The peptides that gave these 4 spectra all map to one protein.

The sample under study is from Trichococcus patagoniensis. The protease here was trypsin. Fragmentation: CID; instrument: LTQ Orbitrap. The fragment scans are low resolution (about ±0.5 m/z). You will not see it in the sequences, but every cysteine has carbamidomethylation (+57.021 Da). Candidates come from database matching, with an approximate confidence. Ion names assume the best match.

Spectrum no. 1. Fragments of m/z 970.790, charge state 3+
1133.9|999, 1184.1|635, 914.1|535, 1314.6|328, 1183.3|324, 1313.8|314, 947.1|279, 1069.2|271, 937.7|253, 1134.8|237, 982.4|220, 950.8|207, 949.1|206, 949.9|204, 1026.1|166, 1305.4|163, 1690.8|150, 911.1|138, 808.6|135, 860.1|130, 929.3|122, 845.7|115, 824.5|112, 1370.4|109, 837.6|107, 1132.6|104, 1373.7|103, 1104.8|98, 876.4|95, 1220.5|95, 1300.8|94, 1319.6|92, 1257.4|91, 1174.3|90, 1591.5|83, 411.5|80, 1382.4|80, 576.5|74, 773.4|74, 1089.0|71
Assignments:
y15++: 845.7
y8 or b8: 860.1
y24+++: 876.4
y16++: 911.1
y25+++: 914.1
b9-H2O: 929.3
y26+++ or y17-H2O++: 937.7
b9: 947.1
y18++: 982.4
y19++ or b19++: 1026.1
y20++: 1069.2
y21++: 1133.9
y22-H2O++: 1174.3
y22++: 1183.3
b12: 1220.5
y23++: 1257.4
y24++ or b25++: 1313.8
b13: 1319.6
y25++: 1370.4
b26-H2O++ or b26-NH3++: 1373.7
b26++: 1382.4
y14: 1591.5
y15: 1690.8
Likeliest peptide: VAINM(ox)VESSAAMVNEEDMLGALMFGHK
Posterior probability: 0.99
Next best: n/a

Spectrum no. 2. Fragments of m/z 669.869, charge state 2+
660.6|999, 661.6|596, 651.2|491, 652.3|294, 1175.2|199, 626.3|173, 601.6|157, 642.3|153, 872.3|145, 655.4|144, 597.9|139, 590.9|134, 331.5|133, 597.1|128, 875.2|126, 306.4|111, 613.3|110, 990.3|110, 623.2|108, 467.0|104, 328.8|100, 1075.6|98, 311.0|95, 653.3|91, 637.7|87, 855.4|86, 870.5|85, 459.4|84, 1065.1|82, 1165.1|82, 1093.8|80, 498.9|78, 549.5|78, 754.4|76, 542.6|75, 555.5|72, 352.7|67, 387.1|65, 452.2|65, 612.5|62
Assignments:
y9++: 549.5
b10++ or y10-H2O++: 597.1
y5 or b5: 613.3
prec-H2O++: 660.6
y7: 855.4
b9-H2O: 1075.6
Likeliest peptide: QIIEELTHEVK
Posterior probability: 0.98
Next best: n/a

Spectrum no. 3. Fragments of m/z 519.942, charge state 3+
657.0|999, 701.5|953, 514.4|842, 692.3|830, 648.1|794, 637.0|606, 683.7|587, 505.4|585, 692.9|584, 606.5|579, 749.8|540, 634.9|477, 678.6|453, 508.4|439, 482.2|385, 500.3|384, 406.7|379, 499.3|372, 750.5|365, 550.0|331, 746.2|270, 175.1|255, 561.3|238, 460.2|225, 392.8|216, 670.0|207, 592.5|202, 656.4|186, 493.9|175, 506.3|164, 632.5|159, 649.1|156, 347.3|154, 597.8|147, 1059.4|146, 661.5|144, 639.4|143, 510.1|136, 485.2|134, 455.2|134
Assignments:
y1: 175.1
y3: 347.3
b7++: 406.7
y4: 460.2
y9++ or b4-NH3: 482.2
b9++ or b4: 499.3
b10++: 550.0
y5: 561.3
b11++: 606.5
y6: 632.5
y12++: 637.0
b12++: 657.0
b13++: 692.3
y13++: 701.5
y7: 746.2
y10: 1059.4
Likeliest peptide: REGRPSENATLTAR
Posterior probability: 0.99
Next best: n/a

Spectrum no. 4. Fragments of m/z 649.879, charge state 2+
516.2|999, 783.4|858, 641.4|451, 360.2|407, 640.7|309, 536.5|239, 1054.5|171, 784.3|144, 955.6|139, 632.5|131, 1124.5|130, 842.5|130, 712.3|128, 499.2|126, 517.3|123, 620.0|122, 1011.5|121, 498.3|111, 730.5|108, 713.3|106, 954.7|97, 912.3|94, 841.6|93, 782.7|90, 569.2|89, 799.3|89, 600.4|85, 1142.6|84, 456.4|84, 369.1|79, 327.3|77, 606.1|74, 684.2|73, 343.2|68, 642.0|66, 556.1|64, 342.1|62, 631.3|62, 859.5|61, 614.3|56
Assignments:
b3: 327.3
y3-H2O: 342.1
y3-NH3: 343.2
y3: 360.2
y4-H2O: 498.3
y4-NH3: 499.2
y4: 516.2
y4 13C: 517.3
y9++: 536.5
b5: 569.2
y10++: 600.4
y5-NH3: 614.3
y5: 631.3
prec-H2O++: 640.7
y6-H2O: 712.3
b7: 783.4
b7 13C: 784.3
y7: 859.5
y9-NH3: 1054.5
b10: 1124.5
Likeliest peptide: VKVIEVDRQGR
Posterior probability: 0.99
Next best: n/a

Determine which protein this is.
Polyribonucleotide nucleotidyltransferase (pnp, A0A2T5IRH4).

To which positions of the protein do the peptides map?
REGRPSENATLTAR (79-92), VAINMVESSAAMVNEEDMLGALMFGHK (183-209), QIIEELTHEVK (614-624), VKVIEVDRQGR (678-688).

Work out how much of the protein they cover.
The sequence coverage is 63 of 702 residues, equal to 9%.